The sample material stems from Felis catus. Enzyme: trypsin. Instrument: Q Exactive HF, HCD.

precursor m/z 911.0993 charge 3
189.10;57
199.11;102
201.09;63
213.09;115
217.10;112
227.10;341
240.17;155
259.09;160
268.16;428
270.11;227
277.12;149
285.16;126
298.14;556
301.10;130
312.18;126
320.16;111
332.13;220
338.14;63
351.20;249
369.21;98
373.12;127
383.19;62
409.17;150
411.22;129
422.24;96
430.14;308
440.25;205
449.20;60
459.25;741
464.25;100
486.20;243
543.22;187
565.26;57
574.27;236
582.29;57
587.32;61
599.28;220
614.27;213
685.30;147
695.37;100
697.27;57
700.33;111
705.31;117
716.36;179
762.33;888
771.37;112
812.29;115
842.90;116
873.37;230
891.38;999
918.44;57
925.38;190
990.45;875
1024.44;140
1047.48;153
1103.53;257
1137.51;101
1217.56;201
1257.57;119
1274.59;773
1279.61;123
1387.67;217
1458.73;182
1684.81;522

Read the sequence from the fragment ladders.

Precursor (3+) at m/z 911.0993: neutral mass 2730.276 Da.

y series read C-terminus first; origin at water plus a proton (19.018):
y2 312.18: +293.16 = maybe H + R; order not shown
y3 459.25: +147.07 = F
y4 574.27: +115.02 = D
y5 705.31: +131.04 = M
y6 762.33: +57.02 = G
y7 891.38: +129.05 = E
y8 990.45: +99.07 = V
y9 1103.53: +113.08 = L/I
y10 1217.56: +114.03 = N
y11 1274.59: +57.03 = G
y12 1387.67: +113.08 = L/I
y? 1684.81: +297.14 = a gap, left open
From the end of the y ladder to the whole peptide (MH+): 1046.47 = a gap, left open

For the b series, read from the N-terminus and start from a proton (1.007):
b2 217.10: +216.09 = maybe D + T, or E + S; order not shown
b3 332.13: +115.03 = D
b5 486.20: +154.07 = maybe G + P; order not shown
b6 599.28: +113.08 = L/I
b7 700.33: +101.05 = T
b8 771.37: +71.04 = A
b9 918.44: +147.07 = F
b10 1047.48: +129.04 = E

Sequence with mass gaps: <gap 216.09>D<gap 154.07>LTAFE<gap 297.14>LGNLVEGMDF<gap 293.16>. Leu and Ile weigh the same, so both are written L.

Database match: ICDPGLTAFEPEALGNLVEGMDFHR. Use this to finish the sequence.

The gap of 216.09 is IC, calculated 216.093.
The gap of 154.07 is PG, calculated 154.074.
The gap of 297.14 is PEA, calculated 297.132.
The gap of 293.16 is HR, calculated 293.160.
Peptide mass: 2730.278 Da (calculated).

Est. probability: 0.99
What each peak is: 189.10 a2 | 199.11 int EP-CO | 201.09 int EA | 213.09 int DP | 217.10 b2 | 227.10 int EP | 268.16 int PGL | 270.11 int DPG | 277.12 int FE | 285.16 int LGN | 298.14 int PEA | 312.18 y2 | 320.16 int TAF | 332.13 b3 | 369.21 int PGLT | 373.12 int CDPG | 411.22 int PEAL | 440.25 int PGLTA | 449.20 int TAFE | 459.25 y3 | 486.20 b5 | 574.27 y4 | 582.29 int PEALGN | 599.28 b6 | 700.33 b7 | 705.31 y5 | 762.33 y6 | 771.37 b8 | 842.90 y15++ | 873.37 y7-H2O | 891.38 y7 | 918.44 b9 | 990.45 y8 | 1047.48 b10 | 1103.53 y9 | 1217.56 y10 | 1257.57 y11-NH3 | 1274.59 y11 | 1387.67 y12 | 1684.81 y15